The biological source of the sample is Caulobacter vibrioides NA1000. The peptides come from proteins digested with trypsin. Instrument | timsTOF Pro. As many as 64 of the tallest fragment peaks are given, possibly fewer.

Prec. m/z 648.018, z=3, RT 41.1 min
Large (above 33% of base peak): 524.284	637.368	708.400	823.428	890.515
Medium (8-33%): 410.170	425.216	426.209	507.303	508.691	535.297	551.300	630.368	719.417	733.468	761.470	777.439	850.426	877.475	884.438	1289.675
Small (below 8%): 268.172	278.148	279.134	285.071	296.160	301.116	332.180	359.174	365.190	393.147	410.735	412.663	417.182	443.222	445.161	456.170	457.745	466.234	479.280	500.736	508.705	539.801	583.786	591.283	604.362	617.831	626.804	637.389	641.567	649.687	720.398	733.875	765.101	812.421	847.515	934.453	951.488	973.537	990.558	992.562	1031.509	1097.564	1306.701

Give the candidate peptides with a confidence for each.
- GILNHLIETQDALVSYR	almost certain

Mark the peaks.
425.22: y3 | 507.30: a5 | 524.28: y4 | 535.30: b5 | 551.30: b10-H2O 2+ | 591.28: y10 2+ | 617.83: b11 2+ | 630.37: b6-H2O | 637.37: y5 | 708.40: y6 | 733.47: a7 | 761.47: b7 | 823.43: y7 | 877.48: y15-H2O 2+ | 890.52: b8 | 934.45: y8-NH3 | 951.49: y8 | 973.54: b9-H2O

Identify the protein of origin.
histidine kinase (ntrY, A0A0H3C8W0), residues 276 to 292.